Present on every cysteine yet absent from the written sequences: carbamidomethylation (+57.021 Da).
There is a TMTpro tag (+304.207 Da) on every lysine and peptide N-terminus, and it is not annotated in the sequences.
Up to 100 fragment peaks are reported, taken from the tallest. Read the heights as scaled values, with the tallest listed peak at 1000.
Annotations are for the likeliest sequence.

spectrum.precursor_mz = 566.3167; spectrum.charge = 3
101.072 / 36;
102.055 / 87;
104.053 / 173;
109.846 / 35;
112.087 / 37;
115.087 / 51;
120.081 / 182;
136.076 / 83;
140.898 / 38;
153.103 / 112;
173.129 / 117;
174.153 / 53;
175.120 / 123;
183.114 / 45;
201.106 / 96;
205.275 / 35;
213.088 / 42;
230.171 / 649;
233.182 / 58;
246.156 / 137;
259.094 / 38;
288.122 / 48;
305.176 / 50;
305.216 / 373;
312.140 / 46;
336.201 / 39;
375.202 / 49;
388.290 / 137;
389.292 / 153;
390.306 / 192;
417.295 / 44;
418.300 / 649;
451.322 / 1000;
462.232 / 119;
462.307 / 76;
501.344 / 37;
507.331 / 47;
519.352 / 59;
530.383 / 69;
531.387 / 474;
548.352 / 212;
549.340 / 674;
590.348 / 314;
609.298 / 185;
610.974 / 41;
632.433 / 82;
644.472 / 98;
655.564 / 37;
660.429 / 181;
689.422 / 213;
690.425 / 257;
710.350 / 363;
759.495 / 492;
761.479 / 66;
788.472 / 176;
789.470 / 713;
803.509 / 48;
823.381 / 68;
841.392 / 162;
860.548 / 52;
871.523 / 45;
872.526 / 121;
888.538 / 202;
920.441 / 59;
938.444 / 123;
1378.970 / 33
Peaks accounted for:
175.120 y1
246.156 y2
375.202 y3
462.232 y4
609.298 y5
710.350 y6
841.392 y7
938.444 y8
418.300 b1
531.387 b2
644.472 b3
759.495 b4
823.381 y7-H2O
920.441 y8-H2O
390.306 a1
288.122 internal SEA
102.055 immonium E
104.053 immonium M
112.087 immonium R-NH3
120.081 immonium F
305.216 whole tag
Potential peptides:
  IILDPMTFSEAR | confident, 99%
Mods: only the fixed ones | Chemical formula: C70[13C]7H126N16[15N]2O22S | Precursor error: +5.4 ppm | Bond coverage: 11 of 11 | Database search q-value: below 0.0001 | From protein: Catenin alpha-2 (Ctnna2, Q61301) | Residues: 287-298 | Protein's organism: Mus musculus | Observed mass: 1695.928 Da

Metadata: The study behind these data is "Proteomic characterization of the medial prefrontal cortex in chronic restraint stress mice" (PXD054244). Derived from Mus musculus. Medial prefrontal cortex lysed in SDS buffer with protease inhibitors, reduced with DTT, alkylated with iodoacetamide, acetone precipitated, digested, TMT labelled; LC-MS/MS on Orbitrap Fusion Lumos. Sample details: material: medial prefrontal cortex. Protein cleavage by trypsin. The instrument used was Orbitrap Fusion Lumos.